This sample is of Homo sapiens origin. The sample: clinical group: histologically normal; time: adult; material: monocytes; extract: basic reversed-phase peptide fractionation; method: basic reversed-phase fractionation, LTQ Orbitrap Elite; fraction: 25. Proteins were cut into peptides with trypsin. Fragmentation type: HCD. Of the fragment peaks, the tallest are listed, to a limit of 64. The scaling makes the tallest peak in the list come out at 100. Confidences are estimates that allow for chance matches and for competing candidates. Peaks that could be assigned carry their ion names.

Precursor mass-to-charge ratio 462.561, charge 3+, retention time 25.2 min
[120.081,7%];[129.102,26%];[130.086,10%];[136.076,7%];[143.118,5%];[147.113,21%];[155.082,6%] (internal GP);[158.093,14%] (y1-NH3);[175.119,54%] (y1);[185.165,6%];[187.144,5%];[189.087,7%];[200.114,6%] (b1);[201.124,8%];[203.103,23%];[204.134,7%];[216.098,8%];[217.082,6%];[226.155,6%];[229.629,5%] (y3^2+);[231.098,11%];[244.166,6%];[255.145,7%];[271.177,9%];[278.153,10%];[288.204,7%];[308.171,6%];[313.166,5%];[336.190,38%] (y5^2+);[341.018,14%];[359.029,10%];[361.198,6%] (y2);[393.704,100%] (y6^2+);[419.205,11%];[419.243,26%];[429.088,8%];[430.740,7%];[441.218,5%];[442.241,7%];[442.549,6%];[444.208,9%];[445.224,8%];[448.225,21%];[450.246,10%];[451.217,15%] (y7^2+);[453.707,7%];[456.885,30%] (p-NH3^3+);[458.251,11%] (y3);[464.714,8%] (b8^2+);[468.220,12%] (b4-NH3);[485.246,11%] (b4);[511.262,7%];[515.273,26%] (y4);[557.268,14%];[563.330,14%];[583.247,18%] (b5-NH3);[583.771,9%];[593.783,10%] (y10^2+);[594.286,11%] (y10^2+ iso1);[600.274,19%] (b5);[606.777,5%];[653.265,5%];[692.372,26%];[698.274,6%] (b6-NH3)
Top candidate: (carb)-RGLDDDRGPWR
Confidence: 99%
From protein: Eukaryotic translation initiation factor 3 subunit A (EIF3A, Q14152)
Organism: Homo sapiens
Measured neutral mass: 1384.661 Da
Order not fixed by the main ion series: G2-D4